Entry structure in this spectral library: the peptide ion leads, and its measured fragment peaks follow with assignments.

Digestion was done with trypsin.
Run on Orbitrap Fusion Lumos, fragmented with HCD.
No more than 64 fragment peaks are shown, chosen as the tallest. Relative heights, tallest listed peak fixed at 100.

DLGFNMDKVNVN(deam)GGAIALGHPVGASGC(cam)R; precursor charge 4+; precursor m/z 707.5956
110.072 7 imm. H
113.071 13
120.081 25 imm. F
129.103 14
136.076 11
147.113 5
159.092 34
161.075 9
175.120 11 y1
177.103 8
185.166 11
189.070 6
201.124 100 a2
215.140 6
229.119 27 b2
286.141 28 b3
318.113 10
403.232 10
405.215 6
499.238 6 y10^2
555.780 9 y11^2
566.296 54
575.300 5
591.298 28 y12^2
595.316 5
607.264 7 y6
638.982 6
647.841 21 y13^2
657.302 7
665.364 29
683.359 7 y14^2
693.395 5
711.869 7 y15^2
712.370 8 y15^2+i
717.366 7 y22^3
740.381 30 y16^2
761.047 7 y23^3
765.715 8
766.049 13
778.872 6
793.390 7
797.894 43 y17^2
799.066 37 y24^3
803.386 57 y8
833.426 6
836.425 5
840.464 6
842.386 9
847.428 8 y18^2
848.084 8 y25^3
851.443 20
858.434 6
861.418 9
867.091 39 y26^3
904.452 26 y19^2
940.445 7 y9
953.985 7 y20^2
956.958 10
997.467 16 y10
1017.542 6
1020.487 6 b9
1134.529 10 b10
1181.584 6 y12
1269.488 15
Probability: 0.99

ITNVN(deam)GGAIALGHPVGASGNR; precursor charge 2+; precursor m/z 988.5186
129.102 4
133.043 4
173.451 7
175.119 10 y1
186.124 7
197.128 3 b2-H2O
215.139 4 b2
216.098 3 internal TN
290.081 5
311.172 16 b3-H2O
315.113 5
315.167 3 internal TNV
329.182 16 b3
333.123 5
346.184 4 y3
400.256 8 a4
414.199 3
428.251 7 b4
433.216 9 y4
450.112 5
462.166 4
485.236 3
561.275 17 y6
568.303 3 y12^2
622.198 3
660.346 4 y7
688.875 3 y15^2
705.236 3
711.334 4 b8-NH3
713.304 4
717.385 22 y16^2
728.358 6 b8
757.396 73 y8
774.898 15 y17^2
776.270 6
794.281 5
824.429 9 y18^2
841.443 3 b9
873.336 6
881.454 7 y19^2
894.456 12 y9
912.478 3 b10
931.977 4 y20^2
932.480 6 y20^2+i
937.464 3
951.477 35 y10
979.513 5 precursor-H2O^2
980.012 8 precursor-NH3^2
990.471 12
1064.561 16 y11
1069.457 100
1135.598 28 y12
1182.541 13
1191.650 4 a13
1219.644 13 b13
1248.682 10 y13
1253.580 7
1319.722 4 y14
1354.627 6
1376.743 4 y15
1377.736 4 y15+i
1415.765 3 b15
1433.761 7 y16
1548.790 15 y17
Probability: 0.99